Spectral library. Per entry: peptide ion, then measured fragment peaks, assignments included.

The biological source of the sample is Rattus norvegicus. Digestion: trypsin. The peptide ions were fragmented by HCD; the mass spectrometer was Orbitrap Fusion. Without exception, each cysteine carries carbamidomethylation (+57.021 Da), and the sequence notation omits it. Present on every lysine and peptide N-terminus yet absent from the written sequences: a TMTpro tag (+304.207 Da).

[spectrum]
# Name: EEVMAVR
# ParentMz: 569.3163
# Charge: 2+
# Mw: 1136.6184
# mz,rel. int. [%],Ion
978.491,100.0,
175.119,99.7,y1
983.510,94.0,
982.505,81.0,
981.502,67.3,
977.492,60.4,
451.320,59.3,
136.076,45.0,
663.371,36.4,
662.368,36.2,b3
794.410,26.8,
576.336,26.0,
966.484,25.8,
563.299,24.6,b2
865.448,24.4,
705.379,23.9,
305.214,23.7,tag ion
173.500,23.4,
230.170,22.4,
575.333,21.1,y5
960.466,20.9,
158.092,19.6,y1-NH3
642.782,17.4,
305.679,17.3,
965.482,17.2,
793.408,15.6,b4
434.257,14.4,b1
274.122,14.2,
363.216,14.0,
257.160,12.9,y2-NH3
964.476,12.7,
704.376,12.1,y6
864.445,11.9,b5
442.273,11.8,
508.341,11.8,
203.085,11.7,
328.197,11.2,y3-NH3
274.187,10.4,y2
909.464,10.0,
1009.499,10.0,
963.477,10.0,
345.224,9.5,y3
476.233,8.8,
699.375,8.8,
579.378,8.8,
175.090,8.4,
1012.506,8.0,
142.097,7.7,
370.201,7.6,
381.152,7.4,
512.774,7.2,
288.203,7.2,
221.640,7.1,
758.824,7.1,
171.113,6.9,
207.643,6.6,
143.118,6.6,
1011.506,6.5,
388.287,6.3,
233.180,6.2,
634.374,6.2,a3
249.098,6.1,
1008.493,6.0,
562.188,6.0,
231.116,5.9,
414.277,5.9,
406.262,5.8,a1
550.390,5.8,
323.225,5.7,
350.191,5.7,
266.124,5.6,
560.813,5.5,
651.417,5.4,
372.222,5.4,
579.216,5.0,
751.462,4.9,
404.722,4.9,
336.130,4.8,
263.159,4.8,
179.169,4.6,
1006.489,4.6,
450.317,4.5,
363.141,4.4,
459.238,4.4,y4-NH3
358.161,4.3,
906.455,4.2,
253.093,4.2,
268.165,4.2,
290.125,4.1,
279.142,4.1,
232.177,4.0,
476.264,4.0,y4
869.422,4.0,
837.454,3.9,
834.422,3.9,
174.055,3.8,
867.417,3.8,
585.268,3.7,
286.162,3.7,
650.414,3.7,
Estimated probability: 0.99

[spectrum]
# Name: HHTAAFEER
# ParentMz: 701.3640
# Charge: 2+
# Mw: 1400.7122
# mz,rel. int. [%],Ion
343.945,100.0,
345.941,52.5,
231.992,35.3,
173.500,30.4,
247.957,27.4,
1246.599,26.3,
442.273,25.3,b1
304.161,22.6,y2
265.967,22.2,
653.827,22.1,
1241.583,22.1,
1245.595,20.6,
175.119,20.6,y1
459.277,19.9,
960.453,18.8,y8
345.924,15.9,
623.811,15.3,
414.278,14.2,a1
360.971,13.2,
361.956,12.3,
362.967,11.5,
1244.591,11.2,
605.304,10.4,b8-H2O^2
214.965,9.7,
230.170,9.7,
823.393,9.3,y7
362.951,9.3,
579.331,9.2,b2
249.018,7.8,
722.348,7.5,y6
227.036,7.1,
360.905,7.0,
1240.580,6.7,
459.611,6.6,
136.004,6.5,
1229.575,6.3,
1097.513,5.9,
376.211,5.8,b4^2
305.214,5.7,tag ion
411.730,5.7,b5^2
644.823,5.7,
492.292,5.6,
583.291,5.1,
358.910,5.1,
822.454,5.1,b5
340.693,4.7,
645.315,4.7,
943.425,4.5,y8-NH3
680.378,4.3,b3
1224.548,4.3,
367.206,4.3,b4-H2O^2
249.953,4.1,
1223.564,4.1,
329.956,4.0,
442.970,3.8,
493.828,3.8,
887.392,3.7,
1270.592,3.7,
363.934,3.6,
614.307,3.5,b8^2
285.669,3.5,
437.204,3.5,
1185.566,3.5,
186.968,3.5,
232.177,3.5,
360.888,3.4,
604.805,3.3,
793.368,3.2,
900.426,3.2,
1394.352,3.2,
552.309,3.1,
503.223,3.1,
453.321,3.1,
582.790,3.1,
451.319,3.0,
248.194,3.0,
485.223,2.9,
193.506,2.9,
331.353,2.8,
229.015,2.7,
586.329,2.7,
1005.434,2.7,
195.772,2.7,
197.878,2.7,
229.032,2.7,
330.288,2.6,
191.291,2.6,
289.991,2.6,
440.186,2.6,
243.495,2.5,
352.899,2.4,
226.119,2.4,
221.428,2.4,
196.546,2.2,
148.244,2.2,
147.216,2.1,
146.916,2.0,
181.817,2.0,
164.846,2.0,
142.807,2.0,
Estimated probability: 0.99

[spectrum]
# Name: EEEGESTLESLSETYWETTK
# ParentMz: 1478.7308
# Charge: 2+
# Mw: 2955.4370
# mz,rel. int. [%],Ion
451.320,100.0,y1
653.415,64.2,y3
173.498,53.5,
434.257,52.0,b1
230.170,48.5,
552.367,46.6,y2
782.457,45.6,y4
878.405,43.8,b5
305.214,38.6,tag ion
563.299,37.9,b2
692.342,36.7,b3
968.536,31.8,y5
965.438,26.8,b6
1308.611,23.4,b9
1048.475,20.3,b7-H2O
233.180,19.6,
173.503,18.6,
1066.484,17.7,b7
1131.598,16.4,y6
1179.568,16.2,b8
749.365,14.5,b4
406.262,14.3,a1
664.346,14.3,a3
850.410,12.6,a5
388.288,12.3,
535.304,12.2,a2
232.177,11.2,
1161.555,8.8,b8-H2O
1038.490,8.3,a7
1395.642,8.3,b10
1649.839,8.2,
138.055,8.0,
1377.637,7.7,b10-H2O
173.149,7.6,
581.283,7.5,
248.194,7.5,
1448.716,7.5,y9
1232.643,7.5,y7
515.737,6.8,
300.119,6.2,
524.741,6.1,
159.091,6.1,W immonium
764.447,6.0,y4-H2O
1533.170,5.8,
463.181,5.8,
1022.460,5.6,
937.442,5.5,a6
350.151,5.4,int YW
1330.027,5.4,
1618.119,5.4,
1030.460,5.4,
750.818,5.4,
682.737,5.2,
534.356,5.1,y2-H2O
1142.567,5.1,
312.156,4.9,
193.479,4.8,
204.086,4.7,
961.201,4.6,
673.387,4.5,
279.142,4.4,
213.087,4.2,
535.922,4.1,
226.051,4.1,
226.107,4.0,
217.458,3.9,
241.506,3.5,
155.081,3.2,
120.831,2.8,
Estimated probability: 0.99